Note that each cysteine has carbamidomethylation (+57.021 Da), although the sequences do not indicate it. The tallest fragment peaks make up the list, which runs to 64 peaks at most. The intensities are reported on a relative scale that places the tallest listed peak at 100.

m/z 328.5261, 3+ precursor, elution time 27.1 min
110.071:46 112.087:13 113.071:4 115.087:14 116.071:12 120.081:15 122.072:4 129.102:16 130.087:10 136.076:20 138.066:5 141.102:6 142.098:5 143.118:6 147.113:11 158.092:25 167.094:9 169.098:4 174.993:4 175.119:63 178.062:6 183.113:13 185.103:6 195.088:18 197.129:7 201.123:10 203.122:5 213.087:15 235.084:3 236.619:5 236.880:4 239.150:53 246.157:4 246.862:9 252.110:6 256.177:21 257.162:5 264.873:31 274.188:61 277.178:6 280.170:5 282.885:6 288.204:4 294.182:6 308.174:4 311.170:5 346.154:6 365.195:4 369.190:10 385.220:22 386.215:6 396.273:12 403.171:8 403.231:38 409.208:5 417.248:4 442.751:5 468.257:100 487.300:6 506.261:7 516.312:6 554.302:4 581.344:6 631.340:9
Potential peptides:
#1 VRPDIEVR | 0.99
Modified residues: none
Theoretical neutral mass: 982.5560 Da
Bonds covered: 7 of 7
Organism: Oryctolagus cuniculus
Neutral mass: 982.556 Da
Order not fixed by the main ion series: none
Fragment ions: y1 +R (175.119), y2 +V (274.188), y3 +E (403.231), y4 +I (516.312), y5 +D (631.340), y7(2+) +RP (442.751), b2 +VR (256.177), b4 +PD (468.257), b5 +I (581.344), y1-17 (158.092), y2-17 (257.162), y3-18 (385.220), b2-17 (239.150), b2-17(2+) (120.081), PD internal (213.087), RPD internal (369.190), Imm-R-17 (112.087)

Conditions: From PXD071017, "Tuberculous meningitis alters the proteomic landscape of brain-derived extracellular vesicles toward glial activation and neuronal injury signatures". Biological source: Oryctolagus cuniculus. Brain-derived extracellular vesicles were isolated from young rabbits with tuberculous meningitis (Mycobacterium tuberculosis infection) and from age-matched uninfected controls. Label-free proteomics compared the EV protein content between infected and uninfected animals, with 5 animals per group. Brain tissue EVs isolated by differential centrifugation and size exclusion chromatography; SDS solubilization, trypsin/LysC digestion, C18 desalting; nanoLC-MS/MS on Orbitrap Exploris 240, 110 min gradient, label-free. Sample conditions: material: brain-derived extracellular vesicles. Digestion protease: trypsin. For these measurements the instrument was Orbitrap Exploris 240.